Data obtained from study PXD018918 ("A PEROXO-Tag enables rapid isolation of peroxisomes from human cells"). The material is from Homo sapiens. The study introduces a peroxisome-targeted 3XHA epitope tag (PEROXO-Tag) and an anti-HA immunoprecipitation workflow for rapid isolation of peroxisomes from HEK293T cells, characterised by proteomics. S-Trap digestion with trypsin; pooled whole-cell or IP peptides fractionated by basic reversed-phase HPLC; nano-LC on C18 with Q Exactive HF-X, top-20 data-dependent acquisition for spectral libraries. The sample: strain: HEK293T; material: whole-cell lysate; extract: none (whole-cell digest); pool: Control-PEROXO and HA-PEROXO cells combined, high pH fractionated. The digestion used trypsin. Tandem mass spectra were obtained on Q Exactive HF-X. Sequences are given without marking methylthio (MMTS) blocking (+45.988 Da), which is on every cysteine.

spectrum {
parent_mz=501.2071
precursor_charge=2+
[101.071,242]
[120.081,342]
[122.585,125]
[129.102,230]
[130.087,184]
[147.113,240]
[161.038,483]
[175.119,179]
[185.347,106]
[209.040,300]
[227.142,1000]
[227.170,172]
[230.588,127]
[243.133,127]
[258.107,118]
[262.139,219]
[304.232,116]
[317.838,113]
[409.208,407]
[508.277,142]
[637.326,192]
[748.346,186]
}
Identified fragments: y1+ +K 147.113; y2+ +D 262.139; y3+ +F 409.208; y4+ +V 508.277; y5+ +E 637.326; y1-H2O+ 129.102; y1-NH3+ 130.087; y6-NH3+ 748.346; a2+ 209.040; int. QE 258.107; Imm-Q 101.071; Imm-F 120.081
Best match: SCQEVFDK, 0.99
Modified residues: only the fixed ones
Theoretical neutral mass: 1000.3994 Da
Mass error: +0.2 ppm
Intensity explained: 52%
Bond coverage: 5 of 7
Source protein: Beta-1,4-glucuronyltransferase 1 (B4GAT1, O43505)
Position in protein: 181-188
Protein's organism: Homo sapiens